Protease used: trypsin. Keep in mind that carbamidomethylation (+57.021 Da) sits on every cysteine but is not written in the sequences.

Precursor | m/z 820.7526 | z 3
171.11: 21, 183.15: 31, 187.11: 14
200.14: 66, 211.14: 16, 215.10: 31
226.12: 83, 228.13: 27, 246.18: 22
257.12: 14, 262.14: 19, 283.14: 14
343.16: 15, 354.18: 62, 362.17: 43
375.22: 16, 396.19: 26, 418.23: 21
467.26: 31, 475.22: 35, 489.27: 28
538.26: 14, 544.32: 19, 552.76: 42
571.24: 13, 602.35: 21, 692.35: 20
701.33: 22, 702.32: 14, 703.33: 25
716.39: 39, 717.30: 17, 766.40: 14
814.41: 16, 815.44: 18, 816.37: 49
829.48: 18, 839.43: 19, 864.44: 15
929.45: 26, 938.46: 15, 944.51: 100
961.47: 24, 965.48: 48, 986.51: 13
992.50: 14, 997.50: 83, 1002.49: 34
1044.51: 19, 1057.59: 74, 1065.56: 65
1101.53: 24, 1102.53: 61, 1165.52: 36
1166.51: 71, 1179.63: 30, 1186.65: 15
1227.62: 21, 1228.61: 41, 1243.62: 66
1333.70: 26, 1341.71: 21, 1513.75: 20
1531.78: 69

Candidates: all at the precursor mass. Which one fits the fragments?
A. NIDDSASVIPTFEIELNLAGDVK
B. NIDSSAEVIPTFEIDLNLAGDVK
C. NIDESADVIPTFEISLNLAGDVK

Pick B, NIDSSAEVIPTFEIDLNLAGDVK.

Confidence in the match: 99%
Peak labels:
- 200.14: a2
- 228.13: b2
- 246.18: y2
- 343.16: b3
- 418.23: y4
- 475.22: int. PTFE
- 489.27: y5
- 571.24: b6-NH3
- 602.35: y6
- 703.33: int. PTFEID
- 716.39: y7
- 717.30: b7
- 766.40: y14++
- 816.37: b8
- 829.48: y8
- 929.45: b9
- 944.51: y9
- 1057.59: y10
- 1186.65: y11
- 1333.70: y12
- 1531.78: y14